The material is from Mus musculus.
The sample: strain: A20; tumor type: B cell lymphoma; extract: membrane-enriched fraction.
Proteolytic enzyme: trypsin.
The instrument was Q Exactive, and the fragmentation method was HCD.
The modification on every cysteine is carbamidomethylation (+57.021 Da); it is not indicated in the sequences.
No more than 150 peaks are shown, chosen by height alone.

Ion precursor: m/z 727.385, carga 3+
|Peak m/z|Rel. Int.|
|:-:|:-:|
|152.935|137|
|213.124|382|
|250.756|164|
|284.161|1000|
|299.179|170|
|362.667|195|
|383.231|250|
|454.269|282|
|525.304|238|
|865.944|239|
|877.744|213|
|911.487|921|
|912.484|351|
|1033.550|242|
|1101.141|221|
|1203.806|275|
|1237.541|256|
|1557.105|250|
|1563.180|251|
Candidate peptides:
- [Acetyl]-AVAVAAAGVLMGSEPGPAEELAK	very likely, 90%
Molecular formula: C95H158N24O32S
Matched intensity: 57%
Backbone bonds with an ion: 6 of 22
Source protein: ATP-dependent RNA helicase DHX8 (Dhx8, A2A4P0)
Location: 2-24
Residues the ladder does not order: A1-V2, A7-E14, P15-K23
Assignments:
ion	m/z
b(2)	213.124
b(3)	284.161
b(4)	383.231
b(5)	454.269
b(6)	525.304
y(9)	911.487
y(9) isotope	912.484